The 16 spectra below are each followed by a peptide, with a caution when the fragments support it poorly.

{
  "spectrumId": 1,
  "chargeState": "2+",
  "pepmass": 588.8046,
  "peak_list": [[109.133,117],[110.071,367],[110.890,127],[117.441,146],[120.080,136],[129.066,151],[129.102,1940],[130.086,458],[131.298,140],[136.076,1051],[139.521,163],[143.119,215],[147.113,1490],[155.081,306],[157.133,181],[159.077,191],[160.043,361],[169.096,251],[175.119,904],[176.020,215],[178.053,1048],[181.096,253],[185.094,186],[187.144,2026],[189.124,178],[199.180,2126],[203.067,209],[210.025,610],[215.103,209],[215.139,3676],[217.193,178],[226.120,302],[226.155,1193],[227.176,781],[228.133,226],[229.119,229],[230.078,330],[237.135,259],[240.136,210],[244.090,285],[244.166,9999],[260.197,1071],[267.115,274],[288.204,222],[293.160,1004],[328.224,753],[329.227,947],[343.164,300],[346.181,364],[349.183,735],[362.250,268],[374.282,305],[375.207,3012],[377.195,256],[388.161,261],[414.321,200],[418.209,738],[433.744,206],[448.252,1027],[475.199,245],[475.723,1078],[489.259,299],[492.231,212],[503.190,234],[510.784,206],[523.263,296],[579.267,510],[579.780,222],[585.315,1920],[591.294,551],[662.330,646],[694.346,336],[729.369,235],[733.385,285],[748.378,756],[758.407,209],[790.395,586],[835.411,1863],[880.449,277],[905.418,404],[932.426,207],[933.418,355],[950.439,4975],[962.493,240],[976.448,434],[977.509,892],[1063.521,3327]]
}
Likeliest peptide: ILDSYHVSSR [99%]
Mods: none | Monoisotopic mass: 1175.5935 Da | Bonds covered: 8 of 9 | Source protein: Ubiquitin carboxyl-terminal hydrolase 36 (Usp36, B1AQJ2) | Protein positions: 882-891
Peak identities:
950.44	y8+
1063.52	y9+
199.18	a2+
585.32	y5+
835.41	y7+
475.72	y8++
136.08	imm Y
448.25	y4+
293.16	y5++
175.12	y1+
227.18	b2+
748.38	y6+
418.21	y7++
349.18	y3+
110.07	imm H
933.42	y8-NH3+
523.26	y9-H2O++
388.16	int SYH
729.37	b6+
503.19	int DSYH
932.43	y8-H2O+

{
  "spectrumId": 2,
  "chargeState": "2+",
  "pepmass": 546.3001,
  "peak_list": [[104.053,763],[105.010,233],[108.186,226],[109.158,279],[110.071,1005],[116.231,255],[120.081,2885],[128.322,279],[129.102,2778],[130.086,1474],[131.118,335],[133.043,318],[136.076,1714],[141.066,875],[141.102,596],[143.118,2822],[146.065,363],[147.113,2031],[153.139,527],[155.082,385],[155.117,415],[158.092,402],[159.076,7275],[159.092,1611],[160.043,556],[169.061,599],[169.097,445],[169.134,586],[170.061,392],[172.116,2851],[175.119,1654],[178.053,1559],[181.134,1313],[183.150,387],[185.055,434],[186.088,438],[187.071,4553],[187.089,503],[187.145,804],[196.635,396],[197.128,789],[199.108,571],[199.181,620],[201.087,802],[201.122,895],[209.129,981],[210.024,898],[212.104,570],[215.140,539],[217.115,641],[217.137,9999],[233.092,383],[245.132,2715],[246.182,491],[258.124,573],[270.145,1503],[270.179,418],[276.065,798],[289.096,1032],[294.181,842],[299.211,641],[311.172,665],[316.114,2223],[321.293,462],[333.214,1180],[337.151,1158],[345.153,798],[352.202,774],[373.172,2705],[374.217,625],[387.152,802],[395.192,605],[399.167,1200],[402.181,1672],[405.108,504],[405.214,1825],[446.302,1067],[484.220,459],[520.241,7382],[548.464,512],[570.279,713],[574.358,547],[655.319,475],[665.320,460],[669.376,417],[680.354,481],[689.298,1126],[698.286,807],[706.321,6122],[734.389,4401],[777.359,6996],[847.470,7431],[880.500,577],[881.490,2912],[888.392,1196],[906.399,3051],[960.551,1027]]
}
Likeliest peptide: MIIC(+57.02)QISVK [99%]
Mods: carbamidomethylation on C4 | Monoisotopic mass: 1090.5879 Da | Bonds covered: 8 of 8 | Source protein: HEAT repeat-containing protein 1 (Heatr1, G3X9B1) | Protein positions: 263-271
Peak identities:
217.14	a2+
847.47	y7+
734.39	y6+
129.10	y1-H2O+
245.13	b2+
147.11	y1+
402.18	int IC(+57.02)Q
130.09	y1-NH3+
333.21	y3+
446.30	y4+
960.55	y8+
104.05	imm M
574.36	y5+
215.14	y4-NH3++
246.18	y2+
133.04	imm C(cam)

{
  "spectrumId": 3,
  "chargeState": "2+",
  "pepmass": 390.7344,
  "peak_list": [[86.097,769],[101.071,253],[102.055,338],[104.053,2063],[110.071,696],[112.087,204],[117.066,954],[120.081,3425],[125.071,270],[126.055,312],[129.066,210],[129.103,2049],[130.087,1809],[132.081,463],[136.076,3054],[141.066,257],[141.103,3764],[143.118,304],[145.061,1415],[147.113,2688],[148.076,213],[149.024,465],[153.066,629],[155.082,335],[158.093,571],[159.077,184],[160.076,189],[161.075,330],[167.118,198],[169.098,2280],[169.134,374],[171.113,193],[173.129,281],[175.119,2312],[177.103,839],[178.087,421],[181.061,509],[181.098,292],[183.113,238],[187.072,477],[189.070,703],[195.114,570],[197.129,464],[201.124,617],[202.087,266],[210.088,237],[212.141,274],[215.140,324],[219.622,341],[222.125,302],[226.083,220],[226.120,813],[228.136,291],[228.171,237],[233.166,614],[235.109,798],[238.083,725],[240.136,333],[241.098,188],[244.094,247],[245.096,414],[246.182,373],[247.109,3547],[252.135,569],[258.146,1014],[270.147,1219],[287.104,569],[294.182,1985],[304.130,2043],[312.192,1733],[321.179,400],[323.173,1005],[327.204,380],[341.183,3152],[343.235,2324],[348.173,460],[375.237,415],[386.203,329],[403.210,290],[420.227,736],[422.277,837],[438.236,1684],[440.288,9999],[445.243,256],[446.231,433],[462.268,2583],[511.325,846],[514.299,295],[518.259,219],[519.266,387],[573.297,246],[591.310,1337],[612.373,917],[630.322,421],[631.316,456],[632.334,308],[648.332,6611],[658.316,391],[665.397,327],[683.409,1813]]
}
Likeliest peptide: PATAPPVK [99%]
Mods: none | Monoisotopic mass: 779.4541 Da | Bonds covered: 7 of 7 | Source protein: Ribosomal RNA-processing protein 8 (Rrp8, Q9DB85) | Protein positions: 26-33
Peak identities:
440.29	y4+
141.10	a2+
341.18	b4+
147.11	y1+
343.24	y3+
169.10	b2+
129.10	y1-H2O+
294.18	int PPV
683.41	y7+
130.09	y1-NH3+
438.24	b5+
270.15	b3+
323.17	b4-H2O+
612.37	y6+
511.33	y5+
422.28	y4-H2O+
420.23	b5-H2O+
252.14	b3-H2O+
246.18	y2+
665.40	y7-H2O+
228.17	y2-H2O+

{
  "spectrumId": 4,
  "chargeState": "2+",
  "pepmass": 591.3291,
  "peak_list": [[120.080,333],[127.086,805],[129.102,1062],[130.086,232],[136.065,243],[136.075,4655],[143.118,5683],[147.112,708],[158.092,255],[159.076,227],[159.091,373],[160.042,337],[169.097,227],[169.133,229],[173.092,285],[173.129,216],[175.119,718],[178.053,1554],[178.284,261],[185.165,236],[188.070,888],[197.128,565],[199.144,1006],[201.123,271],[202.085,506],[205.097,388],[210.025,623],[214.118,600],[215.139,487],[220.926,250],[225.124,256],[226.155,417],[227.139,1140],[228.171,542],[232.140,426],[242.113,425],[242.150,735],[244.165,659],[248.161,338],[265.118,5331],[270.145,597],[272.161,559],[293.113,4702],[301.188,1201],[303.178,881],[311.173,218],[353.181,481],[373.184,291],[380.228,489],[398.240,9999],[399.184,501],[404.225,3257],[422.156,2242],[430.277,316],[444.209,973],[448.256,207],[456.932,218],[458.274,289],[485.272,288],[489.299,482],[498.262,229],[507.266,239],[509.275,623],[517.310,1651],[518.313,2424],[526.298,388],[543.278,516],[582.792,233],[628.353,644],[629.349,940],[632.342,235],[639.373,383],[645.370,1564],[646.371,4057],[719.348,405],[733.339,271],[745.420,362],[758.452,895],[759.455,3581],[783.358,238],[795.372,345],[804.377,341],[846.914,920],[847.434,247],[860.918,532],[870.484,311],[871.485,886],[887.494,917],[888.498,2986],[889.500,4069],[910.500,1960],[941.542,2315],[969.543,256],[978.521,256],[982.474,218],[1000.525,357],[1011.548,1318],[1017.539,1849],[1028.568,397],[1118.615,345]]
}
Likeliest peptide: (+57.02)-LTGDVLQPPGK [75%]
Peak identities:
398.24	y4+
143.12	a1+
910.50	y9+
1017.54	b10-H2O+
1011.55	y10+
301.19	y3+
129.10	y1-H2O+
444.21	b4+
147.11	y1+
244.17	a2+
509.28	y5-NH3+
272.16	b2+
543.28	b5+
380.23	y4-H2O+
526.30	y5+
978.52	b9+
130.09	y1-NH3+
311.17	b3-H2O+

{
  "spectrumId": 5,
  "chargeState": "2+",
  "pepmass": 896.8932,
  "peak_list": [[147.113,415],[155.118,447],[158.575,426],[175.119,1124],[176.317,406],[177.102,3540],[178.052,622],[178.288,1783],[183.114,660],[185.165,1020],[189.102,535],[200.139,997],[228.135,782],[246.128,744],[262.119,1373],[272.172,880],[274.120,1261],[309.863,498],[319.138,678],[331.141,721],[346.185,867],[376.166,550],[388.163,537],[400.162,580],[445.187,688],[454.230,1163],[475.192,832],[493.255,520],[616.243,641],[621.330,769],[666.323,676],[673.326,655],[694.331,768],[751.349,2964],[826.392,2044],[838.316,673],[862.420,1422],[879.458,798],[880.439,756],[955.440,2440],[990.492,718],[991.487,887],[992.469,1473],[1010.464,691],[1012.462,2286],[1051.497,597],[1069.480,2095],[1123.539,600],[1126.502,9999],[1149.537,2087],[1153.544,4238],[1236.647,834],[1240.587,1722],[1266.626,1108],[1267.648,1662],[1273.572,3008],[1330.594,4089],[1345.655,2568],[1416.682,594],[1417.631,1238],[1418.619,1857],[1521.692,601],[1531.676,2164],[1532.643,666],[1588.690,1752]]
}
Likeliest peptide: (+57.02)-FGGGSGFGGGGFGGGSFGGGR [85%]
Mods: carbamidomethylation on the N-terminus | Monoisotopic mass: 1791.7713 Da | Bonds covered: 15 of 20 | Source protein: Keratin, type II cytoskeletal 2 epidermal (Krt2, Q3TTY5) | Protein positions: 132-152
Peak identities:
1126.50	y14+
1330.59	y16+
177.10	a1+
1273.57	y15+
751.35	y9+
955.44	y11+
1012.46	y12+
1531.68	y19+
1069.48	y13+
1588.69	y20+
262.12	b2+
1417.63	y17+
175.12	y1+
346.19	y4+
694.33	y8+
445.19	b5-H2O+
319.14	b3+
376.17	b4+
493.26	y5+

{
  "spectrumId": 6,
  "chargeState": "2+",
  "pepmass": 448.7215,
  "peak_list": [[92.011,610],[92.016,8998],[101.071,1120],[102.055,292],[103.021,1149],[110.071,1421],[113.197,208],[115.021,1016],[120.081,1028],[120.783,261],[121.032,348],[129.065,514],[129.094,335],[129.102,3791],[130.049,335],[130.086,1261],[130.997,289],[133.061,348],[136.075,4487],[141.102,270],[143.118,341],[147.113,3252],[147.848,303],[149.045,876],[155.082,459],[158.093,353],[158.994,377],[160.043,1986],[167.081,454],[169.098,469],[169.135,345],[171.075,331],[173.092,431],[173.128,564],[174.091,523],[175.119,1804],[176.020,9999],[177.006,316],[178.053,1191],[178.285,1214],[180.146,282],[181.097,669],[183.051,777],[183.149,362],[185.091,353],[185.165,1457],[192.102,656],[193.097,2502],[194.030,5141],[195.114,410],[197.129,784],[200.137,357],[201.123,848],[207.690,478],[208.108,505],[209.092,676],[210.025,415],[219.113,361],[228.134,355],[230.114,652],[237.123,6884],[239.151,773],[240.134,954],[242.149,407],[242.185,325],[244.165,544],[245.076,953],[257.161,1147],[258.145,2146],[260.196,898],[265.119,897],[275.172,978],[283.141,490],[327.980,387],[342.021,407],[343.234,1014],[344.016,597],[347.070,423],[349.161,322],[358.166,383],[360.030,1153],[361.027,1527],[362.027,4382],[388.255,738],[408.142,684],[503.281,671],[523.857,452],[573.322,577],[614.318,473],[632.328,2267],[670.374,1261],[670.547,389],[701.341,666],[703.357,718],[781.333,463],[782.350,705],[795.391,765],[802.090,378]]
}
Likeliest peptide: TYEE(+57.02)GLK [65%]
Peak identities:
237.12	a2+
136.08	imm Y
129.10	y1-H2O+
147.11	y1+
632.33	y5+
130.09	y1-NH3+
260.20	y2+
265.12	b2+
795.39	y6+
503.28	y4+
614.32	y5-H2O+
242.19	y2-H2O+
102.06	imm E

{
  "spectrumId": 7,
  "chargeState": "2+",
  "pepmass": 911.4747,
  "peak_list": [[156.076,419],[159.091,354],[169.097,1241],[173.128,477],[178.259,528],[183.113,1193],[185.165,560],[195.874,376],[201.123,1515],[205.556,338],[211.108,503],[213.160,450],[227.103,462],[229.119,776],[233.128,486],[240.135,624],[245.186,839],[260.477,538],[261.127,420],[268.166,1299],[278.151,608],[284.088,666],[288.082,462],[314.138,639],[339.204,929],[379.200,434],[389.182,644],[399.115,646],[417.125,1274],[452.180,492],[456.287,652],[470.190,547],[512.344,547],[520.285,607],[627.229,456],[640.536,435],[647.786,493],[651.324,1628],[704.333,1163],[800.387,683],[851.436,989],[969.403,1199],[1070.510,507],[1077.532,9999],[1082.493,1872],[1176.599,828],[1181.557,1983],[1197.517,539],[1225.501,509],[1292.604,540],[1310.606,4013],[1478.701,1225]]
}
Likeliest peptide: LATC(+57.02)EEQHLVEPAVLL [90%]
Mods: carbamidomethylation on C4 | Monoisotopic mass: 1820.9342 Da | Bonds covered: 7 of 15 | Source protein: Inactive peptidyl-prolyl cis-trans isomerase FKBP6 (Fkbp6, Q91XW8) | Protein positions: 205-220
Peak identities:
1310.61	b11+
1181.56	b10+
1082.49	b9+
268.17	b3-H2O+
1478.70	b13+
969.40	b8+
704.33	b12++
245.19	y2+
512.34	y5+
1292.60	b11-H2O+

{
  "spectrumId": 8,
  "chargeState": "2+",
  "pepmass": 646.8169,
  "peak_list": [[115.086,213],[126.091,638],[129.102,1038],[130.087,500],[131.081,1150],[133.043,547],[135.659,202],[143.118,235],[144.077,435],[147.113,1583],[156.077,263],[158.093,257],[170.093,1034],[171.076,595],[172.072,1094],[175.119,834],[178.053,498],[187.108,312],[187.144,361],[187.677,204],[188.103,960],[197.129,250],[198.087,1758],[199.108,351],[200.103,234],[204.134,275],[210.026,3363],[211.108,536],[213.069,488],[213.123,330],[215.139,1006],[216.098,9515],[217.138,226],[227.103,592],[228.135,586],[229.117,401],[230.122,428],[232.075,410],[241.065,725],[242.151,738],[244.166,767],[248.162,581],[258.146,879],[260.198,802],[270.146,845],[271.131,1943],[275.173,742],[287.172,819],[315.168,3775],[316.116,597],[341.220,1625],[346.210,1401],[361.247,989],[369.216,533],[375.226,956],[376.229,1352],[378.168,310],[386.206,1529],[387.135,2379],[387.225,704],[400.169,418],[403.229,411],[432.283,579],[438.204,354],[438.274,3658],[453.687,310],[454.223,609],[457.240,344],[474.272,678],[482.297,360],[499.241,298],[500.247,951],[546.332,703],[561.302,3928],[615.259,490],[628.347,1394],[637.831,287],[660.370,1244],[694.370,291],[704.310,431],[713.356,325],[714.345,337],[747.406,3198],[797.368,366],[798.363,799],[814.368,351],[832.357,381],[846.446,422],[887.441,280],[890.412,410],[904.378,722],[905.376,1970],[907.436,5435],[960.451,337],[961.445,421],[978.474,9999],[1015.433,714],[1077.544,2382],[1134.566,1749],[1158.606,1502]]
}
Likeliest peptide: (+57.02)-TGVAC(+57.02)SVSQAQK [90%]
Mods: carbamidomethylation on the N-terminus and carbamidomethylation on C5 | Monoisotopic mass: 1291.6190 Da | Bonds covered: 11 of 11
Peak identities:
978.47	y9+
216.10	b2+
907.44	y8+
561.30	y5+
315.17	b3+
747.41	y7+
1077.54	y10+
198.09	b2-H2O+
1134.57	y11+
147.11	y1+
386.21	b4+
346.21	y3+
660.37	y6+
131.08	a1+
129.10	y1-H2O+
188.10	a2+
258.15	y2-NH3+
287.17	a3+
275.17	y2+
474.27	y4+
454.22	y8++
228.14	int GVA
133.04	imm C(cam)
130.09	y1-NH3+
615.26	b6-H2O+
961.45	y9-NH3+
232.08	int AC(+57.02)
890.41	y8-NH3+
457.24	y4-NH3+
187.11	int SV
200.10	int QA

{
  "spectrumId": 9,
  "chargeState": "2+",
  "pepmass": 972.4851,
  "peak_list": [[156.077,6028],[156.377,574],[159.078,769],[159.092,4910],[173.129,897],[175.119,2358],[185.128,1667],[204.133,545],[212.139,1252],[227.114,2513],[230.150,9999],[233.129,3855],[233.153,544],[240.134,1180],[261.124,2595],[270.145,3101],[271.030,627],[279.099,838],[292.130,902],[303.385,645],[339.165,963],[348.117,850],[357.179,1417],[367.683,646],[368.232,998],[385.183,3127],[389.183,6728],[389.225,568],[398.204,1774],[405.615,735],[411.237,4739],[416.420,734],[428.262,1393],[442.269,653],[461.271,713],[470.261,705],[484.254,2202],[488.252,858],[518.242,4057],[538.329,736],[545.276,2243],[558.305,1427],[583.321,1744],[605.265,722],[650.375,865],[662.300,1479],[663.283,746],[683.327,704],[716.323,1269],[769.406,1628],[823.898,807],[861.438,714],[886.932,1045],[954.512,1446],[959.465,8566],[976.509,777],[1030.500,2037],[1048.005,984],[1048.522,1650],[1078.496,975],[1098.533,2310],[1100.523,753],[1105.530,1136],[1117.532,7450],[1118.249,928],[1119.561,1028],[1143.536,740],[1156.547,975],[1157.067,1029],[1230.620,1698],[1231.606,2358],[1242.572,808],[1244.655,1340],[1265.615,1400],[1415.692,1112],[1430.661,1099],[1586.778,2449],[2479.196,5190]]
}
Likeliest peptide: AVWPSTAISAPSIGSPGC(+57.02)GK at M+1 [99%]
Mods: carbamidomethylation on C18 | Monoisotopic mass: 1941.9618 Da | Bonds covered: 10 of 19 | Source protein: Holliday junction recognition protein (Hjurp, Q6PG16) | Protein positions: 528-547
Peak identities:
959.47	y10+
1117.53	y12+
159.09	imm W
518.24	y5+
1586.78	y17+
1030.50	y11+
1230.62	y13+
662.30	y7+
357.18	int PSTA
886.93	y18++
1100.52	y12-NH3+
605.27	y6+
470.26	int PSTAI
204.13	y2+

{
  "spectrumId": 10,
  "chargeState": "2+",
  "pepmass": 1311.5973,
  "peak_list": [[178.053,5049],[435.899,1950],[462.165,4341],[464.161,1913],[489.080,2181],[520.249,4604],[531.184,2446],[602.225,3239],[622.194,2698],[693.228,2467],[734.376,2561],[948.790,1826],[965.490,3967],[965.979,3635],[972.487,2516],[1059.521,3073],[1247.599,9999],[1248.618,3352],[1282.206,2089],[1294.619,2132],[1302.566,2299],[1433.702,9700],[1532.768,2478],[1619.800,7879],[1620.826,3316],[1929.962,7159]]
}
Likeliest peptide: (+57.02)-MSGEC(+57.02)APNVSVSVSTSHTTISGGGSR [35%]
Peak identities:
1247.60	y13+
1433.70	y15+
1619.80	y17+
1929.96	y20+
520.25	y6+
462.17	b4+
965.49	y20++
1059.52	y11+
622.19	b5+
734.38	y8+
972.49	y10+
1532.77	y16+
693.23	b6+

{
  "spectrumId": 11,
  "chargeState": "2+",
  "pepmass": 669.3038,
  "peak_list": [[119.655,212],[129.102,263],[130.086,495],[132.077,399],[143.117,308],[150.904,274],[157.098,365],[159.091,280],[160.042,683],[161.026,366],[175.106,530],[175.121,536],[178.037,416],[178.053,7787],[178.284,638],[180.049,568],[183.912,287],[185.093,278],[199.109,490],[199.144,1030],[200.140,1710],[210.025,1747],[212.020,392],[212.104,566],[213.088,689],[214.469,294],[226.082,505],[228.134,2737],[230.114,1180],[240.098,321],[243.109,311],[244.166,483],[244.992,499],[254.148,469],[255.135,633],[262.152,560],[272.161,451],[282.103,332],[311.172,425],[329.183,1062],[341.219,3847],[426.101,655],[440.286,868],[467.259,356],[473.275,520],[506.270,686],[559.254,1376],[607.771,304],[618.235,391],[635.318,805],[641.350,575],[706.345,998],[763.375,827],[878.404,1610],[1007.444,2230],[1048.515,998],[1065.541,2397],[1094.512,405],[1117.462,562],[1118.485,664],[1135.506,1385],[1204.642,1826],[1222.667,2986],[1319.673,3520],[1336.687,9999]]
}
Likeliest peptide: TTQEDQEMLSR [99%]
Mods: none | Monoisotopic mass: 1336.5929 Da | Bonds covered: 8 of 10 | Source protein: DNA replication licensing factor MCM5 (Mcm5, P49718) | Protein positions: 664-674
Peak identities:
1007.44	y8+
878.40	y7+
1135.51	y9+
559.25	y9-H2O++
763.38	y6+
635.32	y5+
506.27	y4+
1118.49	y9-NH3+
262.15	y2+
175.12	y1+
175.11	a2+
185.09	b2-H2O+

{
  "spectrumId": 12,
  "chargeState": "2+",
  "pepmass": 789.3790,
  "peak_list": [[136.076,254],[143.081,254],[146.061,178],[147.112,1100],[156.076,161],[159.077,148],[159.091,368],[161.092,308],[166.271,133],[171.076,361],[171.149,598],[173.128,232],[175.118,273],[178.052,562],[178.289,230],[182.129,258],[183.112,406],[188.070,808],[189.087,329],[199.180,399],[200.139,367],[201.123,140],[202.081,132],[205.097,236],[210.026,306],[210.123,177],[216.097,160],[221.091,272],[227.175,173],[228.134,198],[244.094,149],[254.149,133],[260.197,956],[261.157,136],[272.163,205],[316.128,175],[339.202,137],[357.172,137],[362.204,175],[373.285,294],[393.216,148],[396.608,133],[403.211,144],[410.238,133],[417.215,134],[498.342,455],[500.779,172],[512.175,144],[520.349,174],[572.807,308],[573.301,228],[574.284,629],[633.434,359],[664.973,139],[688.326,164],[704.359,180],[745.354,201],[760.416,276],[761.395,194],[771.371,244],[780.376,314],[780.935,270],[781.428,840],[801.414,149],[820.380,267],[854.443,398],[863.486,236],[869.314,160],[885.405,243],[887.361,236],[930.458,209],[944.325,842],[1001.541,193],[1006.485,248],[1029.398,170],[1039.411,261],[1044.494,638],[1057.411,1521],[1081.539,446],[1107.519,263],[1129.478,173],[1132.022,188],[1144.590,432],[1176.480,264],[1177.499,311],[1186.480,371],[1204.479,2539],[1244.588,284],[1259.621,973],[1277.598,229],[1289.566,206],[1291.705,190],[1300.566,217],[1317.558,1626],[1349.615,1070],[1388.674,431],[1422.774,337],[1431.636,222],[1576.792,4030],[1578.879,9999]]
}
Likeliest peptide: STEDGSHDDLFLIK at M+1 [99%]
Mods: none | Monoisotopic mass: 1575.7417 Da | Bonds covered: 11 of 13 | Source protein: Zinc finger CCHC domain-containing protein 7 (Zcchc7, B1AX39) | Protein positions: 517-530
Peak identities:
1204.48	b11+
1317.56	b12+
1057.41	b10+
147.11	y1+
1259.62	y11+
260.20	y2+
944.33	b9+
1144.59	y10+
1388.67	y12+
1186.48	b11-H2O+
171.08	b2-H2O+
633.43	y5+
189.09	b2+
780.38	parent-NH3++
161.09	a2+
572.81	y10++
373.29	y3+
1176.48	a11+
1039.41	b10-H2O+
863.49	y7+
1289.57	a12+
745.35	y13++
520.35	y4+
500.78	y8++

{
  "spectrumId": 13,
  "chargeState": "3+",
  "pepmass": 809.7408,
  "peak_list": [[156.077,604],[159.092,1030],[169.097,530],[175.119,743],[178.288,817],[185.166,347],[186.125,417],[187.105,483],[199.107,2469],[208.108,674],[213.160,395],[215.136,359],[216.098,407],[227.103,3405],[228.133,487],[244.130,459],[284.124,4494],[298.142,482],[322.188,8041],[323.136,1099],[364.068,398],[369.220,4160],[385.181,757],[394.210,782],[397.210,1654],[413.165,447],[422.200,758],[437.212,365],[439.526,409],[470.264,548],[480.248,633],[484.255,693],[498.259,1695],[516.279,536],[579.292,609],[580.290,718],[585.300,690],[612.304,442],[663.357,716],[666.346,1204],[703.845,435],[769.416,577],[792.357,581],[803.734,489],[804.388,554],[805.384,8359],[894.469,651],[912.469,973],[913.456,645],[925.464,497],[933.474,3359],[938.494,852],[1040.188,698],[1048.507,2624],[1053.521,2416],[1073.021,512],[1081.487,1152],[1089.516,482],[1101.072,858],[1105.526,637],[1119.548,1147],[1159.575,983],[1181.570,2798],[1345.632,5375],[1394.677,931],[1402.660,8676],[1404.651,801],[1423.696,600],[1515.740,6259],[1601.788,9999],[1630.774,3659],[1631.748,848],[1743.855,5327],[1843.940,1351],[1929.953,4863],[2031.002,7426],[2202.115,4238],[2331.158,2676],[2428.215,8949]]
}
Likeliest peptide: PEGLTSVIDLGPEADKPEAADFR [99%]
Mods: none | Monoisotopic mass: 2426.1965 Da | Bonds covered: 17 of 22 | Source protein: Nucleolar protein 6 (Nol6, Q8R5K4) | Protein positions: 564-586
Peak identities:
1402.66	y13+
805.38	y7+
322.19	y2+
2031.00	y19+
1515.74	y14+
1345.63	y12+
1743.86	y16+
1929.95	y18+
284.12	b3+
1630.77	y15+
227.10	b2+
933.47	y8+
1048.51	y9+
199.11	a2+
1053.52	b21++
498.26	b5+
397.21	b4+
666.35	b7-H2O+
1119.55	y10+
912.47	b9+
1101.07	y21++
175.12	y1+
894.47	b9-H2O+
913.46	y17-NH3++
480.25	b5-H2O+
579.29	y5+
470.26	a5+
803.73	parent-H2O+++
298.14	int PEA
244.13	int DK
413.17	int PEAD
213.16	int VI
437.21	y3+
185.17	int VI-CO

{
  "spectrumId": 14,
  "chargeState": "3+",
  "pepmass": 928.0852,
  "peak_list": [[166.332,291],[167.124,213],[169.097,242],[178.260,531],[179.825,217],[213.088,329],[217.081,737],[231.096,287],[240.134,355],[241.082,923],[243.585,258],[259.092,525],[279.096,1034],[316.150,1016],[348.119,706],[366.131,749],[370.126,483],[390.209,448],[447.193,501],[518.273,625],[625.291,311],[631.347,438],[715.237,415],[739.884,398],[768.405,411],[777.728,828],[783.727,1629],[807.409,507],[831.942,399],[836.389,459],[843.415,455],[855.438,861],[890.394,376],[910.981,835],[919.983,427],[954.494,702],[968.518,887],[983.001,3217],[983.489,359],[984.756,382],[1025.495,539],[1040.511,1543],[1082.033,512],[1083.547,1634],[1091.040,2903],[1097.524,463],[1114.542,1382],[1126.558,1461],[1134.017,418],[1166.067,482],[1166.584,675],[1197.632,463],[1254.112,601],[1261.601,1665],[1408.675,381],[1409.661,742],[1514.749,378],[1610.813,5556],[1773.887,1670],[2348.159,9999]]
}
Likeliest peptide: EEEEDTFEYPDTTIDLSHLQSQR [99%]
Mods: none | Monoisotopic mass: 2781.2253 Da | Bonds covered: 11 of 22 | Source protein: Ribosome quality control complex subunit NEMF (Nemf, Q8CCP0) | Protein positions: 758-780
Peak identities:
1610.81	y14+
1773.89	y15+
1083.55	y9+
316.15	int DLS
241.08	b2-H2O+
968.52	y8+
855.44	y7+
518.27	y4+
1025.50	y17++
259.09	b2+
370.13	b3-H2O+
390.21	y3+
631.35	y5+
715.24	b6-H2O+
768.41	y6+
231.10	a2+

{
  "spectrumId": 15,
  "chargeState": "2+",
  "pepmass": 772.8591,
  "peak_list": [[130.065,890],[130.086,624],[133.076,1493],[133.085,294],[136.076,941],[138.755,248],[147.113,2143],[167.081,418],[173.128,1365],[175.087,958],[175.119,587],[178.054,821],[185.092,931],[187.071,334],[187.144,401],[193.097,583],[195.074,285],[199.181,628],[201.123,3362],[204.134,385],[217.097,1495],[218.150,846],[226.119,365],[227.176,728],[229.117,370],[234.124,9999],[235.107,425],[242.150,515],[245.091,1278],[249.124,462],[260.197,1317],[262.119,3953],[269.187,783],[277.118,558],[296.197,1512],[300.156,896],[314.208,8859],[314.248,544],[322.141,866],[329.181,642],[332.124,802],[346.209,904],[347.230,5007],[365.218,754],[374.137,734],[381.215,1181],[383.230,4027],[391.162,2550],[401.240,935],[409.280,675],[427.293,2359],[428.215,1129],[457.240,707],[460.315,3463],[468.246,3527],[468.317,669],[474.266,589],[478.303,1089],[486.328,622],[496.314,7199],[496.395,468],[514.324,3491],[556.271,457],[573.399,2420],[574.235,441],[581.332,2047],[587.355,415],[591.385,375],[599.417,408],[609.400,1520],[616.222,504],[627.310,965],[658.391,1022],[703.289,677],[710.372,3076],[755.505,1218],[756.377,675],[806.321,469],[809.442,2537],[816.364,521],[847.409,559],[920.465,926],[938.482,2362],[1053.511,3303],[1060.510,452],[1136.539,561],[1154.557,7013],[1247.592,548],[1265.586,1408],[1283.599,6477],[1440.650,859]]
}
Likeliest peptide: NFETDEVELSYAK [99%]
Mods: none | Monoisotopic mass: 1543.7042 Da | Bonds covered: 11 of 12 | Source protein: Heterogeneous nuclear ribonucleoprotein U (Hnrnpu, Q8VEK3) | Protein positions: 387-399
Peak identities:
234.12	a2+
1154.56	y10+
1283.60	y11+
262.12	b2+
468.25	y4+
201.12	y2-NH3+
1053.51	y9+
710.37	y6+
391.16	b3+
809.44	y7+
938.48	y8+
147.11	y1+
581.33	y5+
1265.59	y11-H2O+
245.09	b2-NH3+
381.22	y3+
136.08	imm Y
920.47	y8-H2O+
322.14	int SYA
218.15	y2+
374.14	b3-NH3+
130.09	y1-NH3+
1136.54	y10-H2O+
277.12	int FE
249.12	int FE-CO
235.11	int YA
229.12	int EV

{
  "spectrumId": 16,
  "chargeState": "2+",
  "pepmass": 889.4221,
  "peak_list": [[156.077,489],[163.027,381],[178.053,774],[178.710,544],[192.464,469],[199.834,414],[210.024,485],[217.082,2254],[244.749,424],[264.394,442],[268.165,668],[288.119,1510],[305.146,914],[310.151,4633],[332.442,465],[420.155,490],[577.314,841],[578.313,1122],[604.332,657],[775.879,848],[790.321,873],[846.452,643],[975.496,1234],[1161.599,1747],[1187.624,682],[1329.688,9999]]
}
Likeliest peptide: SEAC(+57.02)PASVELEESLQK at M+1 [90%]
Mods: carbamidomethylation on C4 | Monoisotopic mass: 1775.8247 Da | Bonds covered: 7 of 15 | Source protein: GDNF-inducible zinc finger protein 1 (Gzf1, Q4VBD9) | Protein positions: 279-294
Peak identities:
1329.69	y12+
217.08	b2+
1161.60	y10+
288.12	b3+
975.50	y8+
604.33	y5+
846.45	y7+

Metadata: The material is from Mus musculus. Proteolysis: trypsin. Mass spectrometer: Orbitrap Fusion Lumos. Peaks come from MaxQuant's processed lists, in which most multiply charged fragments are given as 1+.